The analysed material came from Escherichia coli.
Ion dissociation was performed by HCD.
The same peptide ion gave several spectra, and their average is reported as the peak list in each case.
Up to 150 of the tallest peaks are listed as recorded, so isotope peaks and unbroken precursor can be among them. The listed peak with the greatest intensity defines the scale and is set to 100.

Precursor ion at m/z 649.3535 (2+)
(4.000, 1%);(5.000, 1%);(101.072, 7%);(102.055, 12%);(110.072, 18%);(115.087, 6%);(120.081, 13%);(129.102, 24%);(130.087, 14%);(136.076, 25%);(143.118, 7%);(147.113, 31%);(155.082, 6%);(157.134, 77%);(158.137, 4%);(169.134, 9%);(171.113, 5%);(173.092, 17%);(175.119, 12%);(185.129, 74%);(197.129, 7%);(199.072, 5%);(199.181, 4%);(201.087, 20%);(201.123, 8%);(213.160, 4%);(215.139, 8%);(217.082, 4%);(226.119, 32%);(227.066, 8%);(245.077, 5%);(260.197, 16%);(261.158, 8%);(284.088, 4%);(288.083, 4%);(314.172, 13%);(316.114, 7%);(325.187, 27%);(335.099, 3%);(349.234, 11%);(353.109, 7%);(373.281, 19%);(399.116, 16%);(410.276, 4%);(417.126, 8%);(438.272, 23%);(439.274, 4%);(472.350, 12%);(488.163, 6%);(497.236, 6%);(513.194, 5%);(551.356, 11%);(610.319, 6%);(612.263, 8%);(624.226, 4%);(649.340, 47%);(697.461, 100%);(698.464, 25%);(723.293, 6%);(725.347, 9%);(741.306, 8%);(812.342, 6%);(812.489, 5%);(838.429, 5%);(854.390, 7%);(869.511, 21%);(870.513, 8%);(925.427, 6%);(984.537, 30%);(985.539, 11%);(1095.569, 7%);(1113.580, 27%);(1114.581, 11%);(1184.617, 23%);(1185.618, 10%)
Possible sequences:
- IAEDGDPQVLIK (prob. 99%)
Formula: C57H96N14O20 | Monoisotopic mass: 1296.6925 Da | Intensity explained: 72%
Assigned peaks: {"101.07": "imm Q", "102.06": "imm E", "129.10": "y1-18", "130.09": "y1-17", "147.11": "y1", "157.13": "a2", "158.14": "a2 isotope", "173.09": "int AE-28", "185.13": "b2", "201.09": "int AE", "213.16": "int VL", "217.08": "int ED-28", "226.12": "int PQ", "227.07": "int ED-18", "245.08": "int ED", "260.20": "y2", "288.08": "int DGD", "314.17": "b3", "316.11": "int AED", "325.19": "int PQV", "349.23": "y6^2", "373.28": "y3", "417.13": "int EDGD", "438.27": "int PQVL", "439.27": "int PQVL isotope", "472.35": "y4", "551.36": "int PQVLI", "697.46": "y6", "698.46": "y6 isotope", "812.49": "y7", "869.51": "y8", "870.51": "y8 isotope", "925.43": "b9", "984.54": "y9", "985.54": "y9 isotope", "1095.57": "y10-18", "1113.58": "y10", "1114.58": "y10 isotope", "1184.62": "y11", "1185.62": "y11 isotope"}